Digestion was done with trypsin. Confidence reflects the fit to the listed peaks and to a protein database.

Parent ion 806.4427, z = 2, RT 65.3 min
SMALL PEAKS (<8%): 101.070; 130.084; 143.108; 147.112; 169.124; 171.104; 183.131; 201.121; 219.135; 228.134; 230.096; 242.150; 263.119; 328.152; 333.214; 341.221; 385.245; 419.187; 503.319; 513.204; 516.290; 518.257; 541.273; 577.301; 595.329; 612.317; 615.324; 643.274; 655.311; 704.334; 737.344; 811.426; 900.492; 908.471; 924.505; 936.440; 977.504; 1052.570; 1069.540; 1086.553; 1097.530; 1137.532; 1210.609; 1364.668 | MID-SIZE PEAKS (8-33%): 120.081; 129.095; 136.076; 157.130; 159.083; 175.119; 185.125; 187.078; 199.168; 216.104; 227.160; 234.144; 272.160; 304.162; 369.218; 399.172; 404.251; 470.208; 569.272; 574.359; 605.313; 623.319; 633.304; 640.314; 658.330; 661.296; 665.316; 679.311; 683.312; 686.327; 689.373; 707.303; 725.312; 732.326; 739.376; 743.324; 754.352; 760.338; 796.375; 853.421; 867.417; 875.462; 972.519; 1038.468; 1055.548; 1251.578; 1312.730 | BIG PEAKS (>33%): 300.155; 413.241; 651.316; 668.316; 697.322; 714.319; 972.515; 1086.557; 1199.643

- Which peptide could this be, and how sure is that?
  * DAIIINPWDAVAVSK, 99%

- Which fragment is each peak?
  130.084 y1-NH3, 147.112 y1, 234.144 y2, 242.150 int(AVA), 272.160 a3, 300.155 b3, 333.214 y3, 341.221 int(IIN), 385.245 a4, 404.251 y4, 413.241 b4, 503.319 y5, 569.272 int(PWDAV), 574.359 y6, 640.314 int(PWDAVA), 875.462 y8, 972.515 y9, 1069.540 y10-NH3, 1086.557 y10, 1199.643 y11, 1312.730 y12
Another precursor seems to contribute: ALSQPSNLLQLNVGNAMFVDER (3+), giving 175.119 y1, 304.162 y2, 419.187 y3, 518.257 y4, 811.426 b8, 1038.468 y9, 1052.570 b10, 1137.532 y10, 1251.578 y11, 1364.668 y12